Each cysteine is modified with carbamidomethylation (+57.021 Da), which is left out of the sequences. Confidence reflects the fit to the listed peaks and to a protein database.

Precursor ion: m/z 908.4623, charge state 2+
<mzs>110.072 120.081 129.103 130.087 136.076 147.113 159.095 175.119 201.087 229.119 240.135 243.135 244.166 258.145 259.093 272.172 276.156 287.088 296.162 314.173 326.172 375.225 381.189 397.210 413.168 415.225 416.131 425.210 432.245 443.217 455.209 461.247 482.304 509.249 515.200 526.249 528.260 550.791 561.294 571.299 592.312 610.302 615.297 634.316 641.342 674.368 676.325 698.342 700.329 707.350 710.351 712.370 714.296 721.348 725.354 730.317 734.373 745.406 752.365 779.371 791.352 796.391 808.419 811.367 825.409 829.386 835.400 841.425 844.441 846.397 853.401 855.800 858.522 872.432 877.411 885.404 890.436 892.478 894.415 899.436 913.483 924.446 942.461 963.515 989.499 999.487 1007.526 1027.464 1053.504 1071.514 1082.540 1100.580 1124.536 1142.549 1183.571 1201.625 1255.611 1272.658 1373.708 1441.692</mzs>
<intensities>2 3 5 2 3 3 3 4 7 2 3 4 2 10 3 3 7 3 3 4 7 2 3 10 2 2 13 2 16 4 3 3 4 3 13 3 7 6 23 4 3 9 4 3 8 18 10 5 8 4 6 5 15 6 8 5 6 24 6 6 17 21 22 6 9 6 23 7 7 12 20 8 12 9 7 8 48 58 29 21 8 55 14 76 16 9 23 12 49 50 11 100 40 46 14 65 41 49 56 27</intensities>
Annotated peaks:
m/z 147.113: y_1
m/z 276.156: y_2
m/z 375.225: y_3
m/z 432.245: y_4
m/z 561.294: y_5
m/z 674.368: y_6
m/z 745.406: y_7
m/z 892.478: y_8
m/z 963.515: y_9
m/z 1100.580: y_10
m/z 550.791: y_10++
m/z 1201.625: y_11
m/z 1272.658: y_12
m/z 1373.708: y_13
m/z 808.419: y_15++
m/z 201.087: b_2
m/z 314.173: b_3
m/z 443.217: b_4
m/z 615.297: b_6
m/z 853.401: b_8
m/z 924.446: b_9
m/z 1071.514: b_10
m/z 1142.549: b_11
m/z 1255.611: b_12
m/z 1441.692: b_14
m/z 721.348: b_14++
m/z 835.400: b_16++
m/z 129.103: y_1-H2O
m/z 130.087: y_1-NH3
m/z 258.145: y_2-H2O
m/z 415.225: y_4-NH3
m/z 592.312: y_11-H2O++
m/z 296.162: b_3-H2O
m/z 425.210: b_4-H2O
m/z 526.249: b_5-H2O
m/z 698.342: b_7-H2O
m/z 1053.504: b_10-H2O
m/z 1124.536: b_11-H2O
m/z 825.409: a_8
m/z 229.119: int(VE)
m/z 243.135: int(LE)
m/z 381.189: int(ATHA)
m/z 110.072: immonium H
m/z 120.081: immonium F
Leading candidate: EALETATHAFALEGVEK
Probability: 99%
Modified residues: none | Precursor mass error: +2.8 ppm | Cleavages seen: 15 of 16 | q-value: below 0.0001 | Order not fixed by the main ion series: E1-A2

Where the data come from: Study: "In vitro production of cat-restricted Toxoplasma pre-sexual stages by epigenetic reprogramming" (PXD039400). Species in the dataset: Homo sapiens and Toxoplasma gondii RH. Conditions of this sample: strain: RH AP2XII-1 mAID / AP2XI-2 mAID; material: infected human foreskin fibroblast cells; genotype: AP2XII-1 and AP2XI-2 conditional double knockdown (auxin-inducible degron); treatment: indole-3-acetic acid (AP2 depletion); time: 48 h; medium: DMEM with 10% fetal bovine serum. Protease used: trypsin. The instrument was Q Exactive HF.